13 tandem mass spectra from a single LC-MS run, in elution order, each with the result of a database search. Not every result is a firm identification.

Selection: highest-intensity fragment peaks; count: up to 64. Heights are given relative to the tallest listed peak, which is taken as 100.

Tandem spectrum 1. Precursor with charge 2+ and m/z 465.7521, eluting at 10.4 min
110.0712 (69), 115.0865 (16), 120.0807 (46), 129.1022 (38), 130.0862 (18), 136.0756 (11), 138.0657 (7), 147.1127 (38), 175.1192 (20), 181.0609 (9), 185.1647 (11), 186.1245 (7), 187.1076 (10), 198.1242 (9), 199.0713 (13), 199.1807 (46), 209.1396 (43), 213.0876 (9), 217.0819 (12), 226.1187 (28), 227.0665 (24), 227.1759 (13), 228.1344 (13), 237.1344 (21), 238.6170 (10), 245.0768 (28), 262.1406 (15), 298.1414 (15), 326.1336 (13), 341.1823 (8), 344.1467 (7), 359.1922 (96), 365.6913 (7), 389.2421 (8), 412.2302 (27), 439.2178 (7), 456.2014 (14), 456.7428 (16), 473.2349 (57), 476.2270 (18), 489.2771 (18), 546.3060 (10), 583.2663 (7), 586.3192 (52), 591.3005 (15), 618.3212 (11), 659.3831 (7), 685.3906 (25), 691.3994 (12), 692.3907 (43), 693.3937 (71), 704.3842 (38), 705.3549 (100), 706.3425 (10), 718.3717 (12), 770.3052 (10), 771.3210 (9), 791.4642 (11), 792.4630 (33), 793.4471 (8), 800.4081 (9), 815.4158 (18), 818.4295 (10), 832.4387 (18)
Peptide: PQISDLEK selected as M+1
Conf.: probable
Lower-ranked matches: nothing close
Explained peaks:
129.1022 → y1-H2O
130.0862 → y1-NH3
147.1127 → y1
198.1242 → a2
226.1187 → b2
389.2421 → y3
456.7428 → prec-NH3 2+
591.3005 → y5
704.3842 → y6
815.4158 → y7-NH3
832.4387 → y7

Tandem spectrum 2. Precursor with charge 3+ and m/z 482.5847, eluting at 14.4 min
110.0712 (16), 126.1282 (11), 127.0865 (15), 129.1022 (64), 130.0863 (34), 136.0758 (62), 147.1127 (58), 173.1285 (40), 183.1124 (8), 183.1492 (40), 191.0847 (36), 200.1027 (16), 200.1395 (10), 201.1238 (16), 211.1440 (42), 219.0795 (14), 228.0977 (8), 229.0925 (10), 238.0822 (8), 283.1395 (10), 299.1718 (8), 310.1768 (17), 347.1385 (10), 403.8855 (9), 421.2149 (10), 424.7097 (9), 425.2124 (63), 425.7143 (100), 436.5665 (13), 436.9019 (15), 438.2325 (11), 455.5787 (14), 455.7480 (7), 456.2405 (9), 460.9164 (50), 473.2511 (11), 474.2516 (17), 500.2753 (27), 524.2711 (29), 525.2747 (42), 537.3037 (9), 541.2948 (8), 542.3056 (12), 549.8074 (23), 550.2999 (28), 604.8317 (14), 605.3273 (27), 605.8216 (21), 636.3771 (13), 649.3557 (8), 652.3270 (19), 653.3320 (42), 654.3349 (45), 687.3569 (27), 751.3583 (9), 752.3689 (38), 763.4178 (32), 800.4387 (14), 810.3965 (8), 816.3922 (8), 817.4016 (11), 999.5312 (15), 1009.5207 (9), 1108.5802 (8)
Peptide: M(+15.99)AQVAQIHFQQK selected as M+1
Conf.: confident
Lower-ranked matches: nothing close
Explained peaks:
110.0712 → imm. H
129.1022 → y1-H2O
130.0863 → y1-NH3
147.1127 → y1
191.0847 → a2
219.0795 → b2
283.1395 → b3-CH4SO
299.1718 → int AQV
347.1385 → b3
456.2405 → y7-NH3 2+
460.9164 → prec-CH4SO 3+
500.2753 → y8 2+
541.2948 → y9-NH3 2+
549.8074 → y9 2+
550.2999 → y4
605.3273 → y10-NH3 2+
649.3557 → y11 2+
687.3569 → y5
800.4387 → y6
999.5312 → y8

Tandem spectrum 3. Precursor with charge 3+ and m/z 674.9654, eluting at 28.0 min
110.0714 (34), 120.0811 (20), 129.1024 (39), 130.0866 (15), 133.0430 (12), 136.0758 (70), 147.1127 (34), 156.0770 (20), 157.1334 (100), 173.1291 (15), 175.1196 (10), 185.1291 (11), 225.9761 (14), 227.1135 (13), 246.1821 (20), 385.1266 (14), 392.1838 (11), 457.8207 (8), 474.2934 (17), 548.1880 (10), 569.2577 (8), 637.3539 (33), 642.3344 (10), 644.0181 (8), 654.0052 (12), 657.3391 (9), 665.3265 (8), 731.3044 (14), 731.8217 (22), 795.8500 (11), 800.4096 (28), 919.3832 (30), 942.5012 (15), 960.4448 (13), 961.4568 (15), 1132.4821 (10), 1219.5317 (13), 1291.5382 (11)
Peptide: AISC(+57.02)HYASGDC(+57.02)YYIDVK selected as M+1
Conf.: confident
Lower-ranked matches: nothing close
Explained peaks:
110.0714 → imm. H
129.1024 → y1-H2O
130.0866 → y1-NH3
133.0430 → imm. C(cam)
136.0758 → imm. Y
147.1127 → y1
157.1334 → a2
185.1291 → b2
246.1821 → y2
385.1266 → int SC(+57.02)H
392.1838 → int YID
474.2934 → y4
569.2577 → b5
637.3539 → y5
795.8500 → y13 2+
800.4096 → y6
919.3832 → y15 2+
960.4448 → y7
961.4568 → y7 13C
1219.5317 → y10

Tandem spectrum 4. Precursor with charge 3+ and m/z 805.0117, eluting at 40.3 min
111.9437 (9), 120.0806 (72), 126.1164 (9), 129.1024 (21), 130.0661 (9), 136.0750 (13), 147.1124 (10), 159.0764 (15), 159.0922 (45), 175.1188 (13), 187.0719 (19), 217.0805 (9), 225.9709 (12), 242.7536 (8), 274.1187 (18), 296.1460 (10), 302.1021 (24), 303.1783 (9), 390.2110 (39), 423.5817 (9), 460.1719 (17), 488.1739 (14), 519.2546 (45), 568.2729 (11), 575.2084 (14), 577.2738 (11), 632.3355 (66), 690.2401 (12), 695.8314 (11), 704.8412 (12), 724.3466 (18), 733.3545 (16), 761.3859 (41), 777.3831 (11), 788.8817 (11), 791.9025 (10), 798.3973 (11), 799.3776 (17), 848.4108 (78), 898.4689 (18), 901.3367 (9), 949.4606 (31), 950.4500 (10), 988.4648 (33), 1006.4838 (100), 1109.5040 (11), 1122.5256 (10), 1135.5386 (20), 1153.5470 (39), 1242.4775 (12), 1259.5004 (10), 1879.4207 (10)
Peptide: GEDWSDEQGPSAFGTSELESQR selected as M+1
Conf.: probable
Lower-ranked matches: nothing close
Explained peaks:
120.0806 → imm. F
159.0764 → a2
159.0922 → imm. W
175.1188 → y1
187.0719 → b2
217.0805 → int SE
274.1187 → int WS
302.1021 → b3
303.1783 → y2
390.2110 → y3
460.1719 → int SDEQ
488.1739 → b4
519.2546 → y4
568.2729 → y10-H2O 2+
575.2084 → b5
577.2738 → y10 2+
632.3355 → y5
690.2401 → b6
695.8314 → y13-H2O 2+
704.8412 → y13 2+
724.3466 → y14-H2O 2+
733.3545 → y14 2+
761.3859 → y6
848.4108 → y7
949.4606 → y8
988.4648 → y9-H2O
1006.4838 → y9
1135.5386 → y10-H2O
1153.5470 → y10
1242.4775 → b12-NH3
1259.5004 → b12

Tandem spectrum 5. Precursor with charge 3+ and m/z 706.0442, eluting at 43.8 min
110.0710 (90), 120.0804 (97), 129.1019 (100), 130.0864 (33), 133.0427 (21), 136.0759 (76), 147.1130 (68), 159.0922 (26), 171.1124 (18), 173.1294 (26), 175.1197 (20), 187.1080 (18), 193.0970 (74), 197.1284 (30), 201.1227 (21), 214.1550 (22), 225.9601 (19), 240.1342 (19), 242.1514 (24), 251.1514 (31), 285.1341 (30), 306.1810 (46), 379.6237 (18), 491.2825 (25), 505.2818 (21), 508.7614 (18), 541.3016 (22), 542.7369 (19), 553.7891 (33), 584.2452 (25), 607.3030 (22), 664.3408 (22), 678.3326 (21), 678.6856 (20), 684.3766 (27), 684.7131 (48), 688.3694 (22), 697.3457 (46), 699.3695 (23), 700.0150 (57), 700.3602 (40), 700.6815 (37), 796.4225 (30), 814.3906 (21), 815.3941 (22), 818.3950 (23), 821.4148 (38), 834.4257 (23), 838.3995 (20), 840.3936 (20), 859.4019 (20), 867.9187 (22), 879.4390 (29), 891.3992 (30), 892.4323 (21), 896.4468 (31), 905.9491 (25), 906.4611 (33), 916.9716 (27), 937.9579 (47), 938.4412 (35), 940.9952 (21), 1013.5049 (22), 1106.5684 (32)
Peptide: HLQKPYEINLM(+15.99)EELTLK selected as M+1
Conf.: unlikely
Lower-ranked matches: nothing close
Explained peaks:
110.0710 → imm. H
129.1019 → y1-H2O
130.0864 → y1-NH3
136.0759 → imm. Y
147.1130 → y1
251.1514 → b2
505.2818 → b8 2+
553.7891 → y9 2+
684.3766 → prec-CH4SO 3+
684.7131 → prec-CH4SO 3+ 13C
821.4148 → b13 2+
879.4390 → y7
896.4468 → b7
1106.5684 → y9

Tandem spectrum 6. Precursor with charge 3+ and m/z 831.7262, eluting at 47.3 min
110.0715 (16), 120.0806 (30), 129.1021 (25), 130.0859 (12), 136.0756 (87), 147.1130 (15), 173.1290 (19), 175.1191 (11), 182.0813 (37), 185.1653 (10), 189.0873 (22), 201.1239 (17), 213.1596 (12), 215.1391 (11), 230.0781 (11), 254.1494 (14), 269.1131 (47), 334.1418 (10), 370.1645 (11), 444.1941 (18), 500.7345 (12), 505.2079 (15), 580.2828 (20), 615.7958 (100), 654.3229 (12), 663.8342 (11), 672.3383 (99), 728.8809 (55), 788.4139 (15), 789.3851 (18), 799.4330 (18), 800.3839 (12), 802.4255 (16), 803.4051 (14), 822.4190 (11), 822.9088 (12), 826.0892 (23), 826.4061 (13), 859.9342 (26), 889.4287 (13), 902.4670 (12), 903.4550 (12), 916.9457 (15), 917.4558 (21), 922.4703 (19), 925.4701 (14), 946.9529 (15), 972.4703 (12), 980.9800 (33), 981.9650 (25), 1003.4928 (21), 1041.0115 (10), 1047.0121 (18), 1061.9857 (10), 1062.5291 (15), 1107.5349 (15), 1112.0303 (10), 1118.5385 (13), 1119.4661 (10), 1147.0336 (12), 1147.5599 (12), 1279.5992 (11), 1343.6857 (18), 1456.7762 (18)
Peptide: LEGSHQHIQEALIFDNQYTSY
Conf.: confident
Lower-ranked matches: nothing close
Explained peaks:
110.0715 → imm. H
120.0806 → imm. F
136.0756 → imm. Y
182.0813 → y1
189.0873 → int TS
215.1391 → a2
230.0781 → int DN
269.1131 → y2
370.1645 → y3
505.2079 → int FDNQ
580.2828 → b10 2+
615.7958 → b11 2+
663.8342 → b12-NH3 2+
672.3383 → b12 2+
728.8809 → b13 2+
802.4255 → b14 2+
859.9342 → b15 2+
916.9457 → b16 2+
972.4703 → b17-NH3 2+
980.9800 → b17 2+
1062.5291 → b18 2+
1147.5599 → b20-H2O 2+
1343.6857 → b12
1456.7762 → b13

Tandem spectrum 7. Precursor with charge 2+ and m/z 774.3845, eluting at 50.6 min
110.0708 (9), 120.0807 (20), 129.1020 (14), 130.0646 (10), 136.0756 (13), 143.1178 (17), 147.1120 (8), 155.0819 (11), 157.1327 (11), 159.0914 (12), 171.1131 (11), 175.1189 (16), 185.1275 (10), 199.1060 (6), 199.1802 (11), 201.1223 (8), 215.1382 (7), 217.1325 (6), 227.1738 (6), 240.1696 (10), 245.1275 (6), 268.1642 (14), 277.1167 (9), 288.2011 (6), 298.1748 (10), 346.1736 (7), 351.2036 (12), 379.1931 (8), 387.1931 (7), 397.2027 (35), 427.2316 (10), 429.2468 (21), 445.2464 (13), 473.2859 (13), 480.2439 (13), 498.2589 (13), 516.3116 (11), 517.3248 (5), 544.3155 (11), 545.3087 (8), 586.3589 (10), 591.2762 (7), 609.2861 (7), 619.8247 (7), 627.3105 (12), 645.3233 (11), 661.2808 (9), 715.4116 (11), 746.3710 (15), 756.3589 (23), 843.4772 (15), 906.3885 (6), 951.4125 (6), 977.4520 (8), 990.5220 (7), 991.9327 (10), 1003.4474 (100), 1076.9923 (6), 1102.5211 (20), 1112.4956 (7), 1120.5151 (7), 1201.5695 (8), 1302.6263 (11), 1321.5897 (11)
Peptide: FPTVVPAGDFEPDR selected as M+1
Conf.: confident
Lower-ranked matches: nothing close
Explained peaks:
120.0807 → imm. F
175.1189 → y1
217.1325 → a2
245.1275 → b2
268.1642 → int VPA
298.1748 → int PTV
346.1736 → b3
387.1931 → y3
427.2316 → b4-H2O
445.2464 → b4
544.3155 → b5
906.3885 → y8
1003.4474 → y9
1102.5211 → y10
1201.5695 → y11
1302.6263 → y12

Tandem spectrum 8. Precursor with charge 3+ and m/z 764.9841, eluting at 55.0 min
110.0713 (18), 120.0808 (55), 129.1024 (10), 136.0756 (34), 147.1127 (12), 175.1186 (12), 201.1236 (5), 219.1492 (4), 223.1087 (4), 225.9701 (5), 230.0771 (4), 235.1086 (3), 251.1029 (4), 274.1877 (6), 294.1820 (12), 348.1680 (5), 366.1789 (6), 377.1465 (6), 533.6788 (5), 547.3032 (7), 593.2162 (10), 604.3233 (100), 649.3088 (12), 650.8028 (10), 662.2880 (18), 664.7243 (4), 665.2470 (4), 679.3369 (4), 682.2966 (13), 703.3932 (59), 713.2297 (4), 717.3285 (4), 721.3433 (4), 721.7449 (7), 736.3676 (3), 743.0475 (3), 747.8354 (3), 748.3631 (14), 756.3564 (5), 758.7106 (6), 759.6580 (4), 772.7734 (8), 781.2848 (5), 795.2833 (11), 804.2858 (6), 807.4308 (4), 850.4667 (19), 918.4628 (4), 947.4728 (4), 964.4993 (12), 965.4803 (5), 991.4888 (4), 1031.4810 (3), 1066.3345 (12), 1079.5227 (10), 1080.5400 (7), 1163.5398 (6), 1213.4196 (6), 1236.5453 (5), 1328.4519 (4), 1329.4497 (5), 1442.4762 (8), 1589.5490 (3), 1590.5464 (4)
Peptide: YSDEHGDM(+15.99)DFDNFVGC(+57.02)LVR selected as M+1
Conf.: confident
Lower-ranked matches: nothing close
Explained peaks:
110.0713 → imm. H
120.0808 → imm. F
136.0756 → imm. Y
175.1186 → y1
223.1087 → a2
230.0771 → int DN
251.1029 → b2
274.1877 → y2
377.1465 → int FDN
533.6788 → b9 2+
547.3032 → y4
604.3233 → y5
664.7243 → b11 2+
703.3932 → y6
713.2297 → b12-NH3 2+
721.7449 → b12 2+
795.2833 → b13 2+
804.2858 → b7
850.4667 → y7
947.4728 → y8-NH3
964.4993 → y8
1066.3345 → b9
1079.5227 → y9
1213.4196 → b10
1328.4519 → b11
1329.4497 → b11 13C
1442.4762 → b12
1589.5490 → b13
1590.5464 → b13 13C

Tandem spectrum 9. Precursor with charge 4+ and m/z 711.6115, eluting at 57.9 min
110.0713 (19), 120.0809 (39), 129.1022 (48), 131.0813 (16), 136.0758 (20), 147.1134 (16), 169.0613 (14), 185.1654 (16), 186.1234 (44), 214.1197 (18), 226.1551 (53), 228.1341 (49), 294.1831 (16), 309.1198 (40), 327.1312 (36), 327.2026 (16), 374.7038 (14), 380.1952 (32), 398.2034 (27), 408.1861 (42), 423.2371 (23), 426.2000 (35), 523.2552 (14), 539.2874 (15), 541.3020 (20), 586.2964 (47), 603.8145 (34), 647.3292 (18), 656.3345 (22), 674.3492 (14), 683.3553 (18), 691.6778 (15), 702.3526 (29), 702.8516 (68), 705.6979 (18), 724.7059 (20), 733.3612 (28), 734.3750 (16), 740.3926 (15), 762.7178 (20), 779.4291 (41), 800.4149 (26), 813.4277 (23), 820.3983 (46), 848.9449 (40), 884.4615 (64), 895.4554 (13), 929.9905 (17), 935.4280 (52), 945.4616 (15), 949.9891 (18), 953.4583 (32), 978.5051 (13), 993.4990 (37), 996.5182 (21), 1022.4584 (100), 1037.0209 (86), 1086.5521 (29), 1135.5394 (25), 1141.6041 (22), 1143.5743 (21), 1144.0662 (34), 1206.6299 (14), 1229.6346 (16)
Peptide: EGGTVINVSSMAAFLHSPHQPVYTATK selected as M+1
Conf.: confident
Lower-ranked matches: nothing close
Explained peaks:
110.0713 → imm. H
120.0809 → imm. F
129.1022 → y1-H2O
136.0758 → imm. Y
147.1134 → y1
169.0613 → b2-H2O
327.1312 → b4-H2O
327.2026 → int VIN
426.2000 → b5-H2O
539.2874 → b6-H2O
674.3492 → y12-H2O 2+
683.3553 → y12 2+
691.6778 → y19 3+
724.7059 → y20 3+
762.7178 → y21 3+
779.4291 → y7
800.4149 → y22 3+
813.4277 → y14 2+
848.9449 → y15 2+
884.4615 → y16 2+
949.9891 → y17 2+
993.4990 → y18 2+
1037.0209 → y19 2+
1086.5521 → y20 2+
1141.6041 → y10
1143.5743 → y21 2+
1144.0662 → y21 2+ 13C

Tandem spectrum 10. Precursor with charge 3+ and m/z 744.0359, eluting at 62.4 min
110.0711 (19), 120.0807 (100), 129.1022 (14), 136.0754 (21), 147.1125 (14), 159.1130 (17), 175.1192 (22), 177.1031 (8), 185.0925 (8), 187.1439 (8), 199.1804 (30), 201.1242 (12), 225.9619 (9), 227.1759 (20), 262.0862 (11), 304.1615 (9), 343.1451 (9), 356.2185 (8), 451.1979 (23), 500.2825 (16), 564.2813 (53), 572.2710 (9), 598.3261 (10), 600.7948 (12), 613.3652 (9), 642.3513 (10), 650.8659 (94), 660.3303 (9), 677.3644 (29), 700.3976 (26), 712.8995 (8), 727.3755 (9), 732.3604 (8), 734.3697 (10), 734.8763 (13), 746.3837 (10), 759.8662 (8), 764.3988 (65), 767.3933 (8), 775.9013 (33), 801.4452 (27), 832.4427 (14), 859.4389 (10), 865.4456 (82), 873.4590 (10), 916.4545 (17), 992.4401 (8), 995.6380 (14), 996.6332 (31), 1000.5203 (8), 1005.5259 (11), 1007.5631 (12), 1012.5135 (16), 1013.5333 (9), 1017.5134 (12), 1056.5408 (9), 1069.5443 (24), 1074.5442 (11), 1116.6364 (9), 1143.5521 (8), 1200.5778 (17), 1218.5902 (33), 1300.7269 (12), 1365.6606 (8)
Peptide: LIFHSFGGGTGSGFTSLLM(+15.99)ER
Conf.: confident
Lower-ranked matches: nothing close
Explained peaks:
110.0711 → imm. H
120.0807 → imm. F
175.1192 → y1
199.1804 → a2
201.1242 → int SL
227.1759 → b2
304.1615 → y2
451.1979 → y3
500.2825 → y4-CH4SO
564.2813 → y4
600.7948 → b13-H2O 2+
613.3652 → y5-CH4SO
677.3644 → y5
700.3976 → y6-CH4SO
746.3837 → y6-H2O
764.3988 → y6
801.4452 → y7-CH4SO
859.4389 → b8
865.4456 → y7
1012.5135 → y8
1017.5134 → b10
1069.5443 → y9
1074.5442 → b11
1143.5521 → b12-H2O
1200.5778 → b13-H2O
1218.5902 → b13
1365.6606 → b14

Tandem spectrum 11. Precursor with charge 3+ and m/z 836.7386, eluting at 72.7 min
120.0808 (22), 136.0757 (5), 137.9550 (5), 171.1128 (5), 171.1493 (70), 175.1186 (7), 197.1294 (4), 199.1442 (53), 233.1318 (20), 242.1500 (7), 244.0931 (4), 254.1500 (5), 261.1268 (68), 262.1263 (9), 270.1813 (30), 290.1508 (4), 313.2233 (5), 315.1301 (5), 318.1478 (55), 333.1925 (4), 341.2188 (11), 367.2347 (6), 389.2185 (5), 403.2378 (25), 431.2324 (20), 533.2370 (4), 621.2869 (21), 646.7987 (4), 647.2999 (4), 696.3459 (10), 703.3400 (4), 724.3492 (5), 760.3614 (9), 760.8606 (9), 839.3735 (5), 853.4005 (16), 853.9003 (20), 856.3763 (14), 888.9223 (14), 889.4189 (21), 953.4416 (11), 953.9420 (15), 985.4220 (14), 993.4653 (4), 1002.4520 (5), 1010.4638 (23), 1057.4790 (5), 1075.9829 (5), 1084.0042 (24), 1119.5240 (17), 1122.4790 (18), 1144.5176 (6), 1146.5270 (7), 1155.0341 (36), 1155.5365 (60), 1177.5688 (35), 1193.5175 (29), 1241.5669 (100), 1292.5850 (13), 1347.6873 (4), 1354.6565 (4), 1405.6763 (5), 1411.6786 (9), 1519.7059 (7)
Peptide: VVAAFNEAWNLVAHEC(+57.02)PNYFR selected as M+1
Conf.: confident
Lower-ranked matches: nothing close
Explained peaks:
120.0808 → imm. F
136.0757 → imm. Y
171.1128 → int VA
171.1493 → a2
175.1186 → y1
199.1442 → b2
242.1500 → int VAA
244.0931 → int NE
270.1813 → b3
290.1508 → int AAF
313.2233 → a4
315.1301 → int NEA
341.2188 → b4
389.2185 → int VAAF
646.7987 → y10 2+
647.2999 → y10 2+ 13C
696.3459 → y5
703.3400 → y11 2+
760.3614 → y12 2+
760.8606 → y12 2+ 13C
853.4005 → y13 2+
853.9003 → y13 2+ 13C
856.3763 → y6
888.9223 → y14 2+
889.4189 → y14 2+ 13C
953.4416 → y15 2+
953.9420 → y15 2+ 13C
985.4220 → y7
1010.4638 → y16 2+
1084.0042 → y17 2+
1119.5240 → y18 2+
1122.4790 → y8
1146.5270 → y19-NH3 2+
1155.0341 → y19 2+
1155.5365 → y19 2+ 13C
1193.5175 → y9
1292.5850 → y10
1405.6763 → y11
1519.7059 → y12

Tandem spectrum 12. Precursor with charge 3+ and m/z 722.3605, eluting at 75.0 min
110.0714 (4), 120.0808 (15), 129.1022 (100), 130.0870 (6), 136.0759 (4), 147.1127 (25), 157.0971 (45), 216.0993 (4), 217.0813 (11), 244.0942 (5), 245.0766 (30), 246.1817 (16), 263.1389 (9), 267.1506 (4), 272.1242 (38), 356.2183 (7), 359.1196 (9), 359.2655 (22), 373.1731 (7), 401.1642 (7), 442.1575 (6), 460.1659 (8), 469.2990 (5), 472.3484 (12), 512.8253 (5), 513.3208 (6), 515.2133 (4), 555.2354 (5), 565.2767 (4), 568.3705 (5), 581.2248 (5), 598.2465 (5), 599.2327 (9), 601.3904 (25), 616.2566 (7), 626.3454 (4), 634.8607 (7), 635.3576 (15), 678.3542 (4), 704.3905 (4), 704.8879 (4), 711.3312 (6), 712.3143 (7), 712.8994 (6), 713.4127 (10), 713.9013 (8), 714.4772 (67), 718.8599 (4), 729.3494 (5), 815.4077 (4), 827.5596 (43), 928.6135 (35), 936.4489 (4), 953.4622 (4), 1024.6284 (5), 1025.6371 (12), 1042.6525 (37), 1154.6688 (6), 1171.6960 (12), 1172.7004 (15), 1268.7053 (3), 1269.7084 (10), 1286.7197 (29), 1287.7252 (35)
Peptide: unknown

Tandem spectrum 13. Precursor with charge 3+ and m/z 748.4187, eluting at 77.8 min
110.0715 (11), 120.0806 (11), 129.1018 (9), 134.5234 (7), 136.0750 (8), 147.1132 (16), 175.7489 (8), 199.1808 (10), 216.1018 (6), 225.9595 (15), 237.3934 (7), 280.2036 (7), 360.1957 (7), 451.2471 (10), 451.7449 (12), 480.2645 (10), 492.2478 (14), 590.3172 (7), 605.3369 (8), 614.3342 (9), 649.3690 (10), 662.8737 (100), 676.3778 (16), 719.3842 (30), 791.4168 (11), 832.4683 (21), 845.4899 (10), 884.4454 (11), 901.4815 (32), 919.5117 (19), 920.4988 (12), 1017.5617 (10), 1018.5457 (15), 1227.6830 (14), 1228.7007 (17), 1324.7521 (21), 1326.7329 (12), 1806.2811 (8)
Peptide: (+57.02)-SPHILNLSPPLNLNPVWFK
Conf.: unlikely
Lower-ranked matches: SPH(+57.02)ILNLSPPLNLNPVWFK - unlikely
Explained peaks for the leading candidate:
110.0715 → imm. H
120.0806 → imm. F
129.1018 → y1-H2O
147.1132 → y1
360.1957 → b6 2+
451.2471 → b8-H2O 2+
451.7449 → b8-NH3 2+
480.2645 → y3
492.2478 → b4
605.3369 → b5
649.3690 → int PPLNLN
662.8737 → y11 2+
676.3778 → y5
719.3842 → b6
832.4683 → b7
901.4815 → b8-H2O
919.5117 → b8
1017.5617 → y8
1227.6830 → y10
1324.7521 → y11

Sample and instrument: The sample was prepared from Scophthalmus maximus. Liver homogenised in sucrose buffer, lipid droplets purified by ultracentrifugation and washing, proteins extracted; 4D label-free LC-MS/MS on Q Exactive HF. Digested with trypsin. Instrument and fragmentation method: Q Exactive HF, HCD.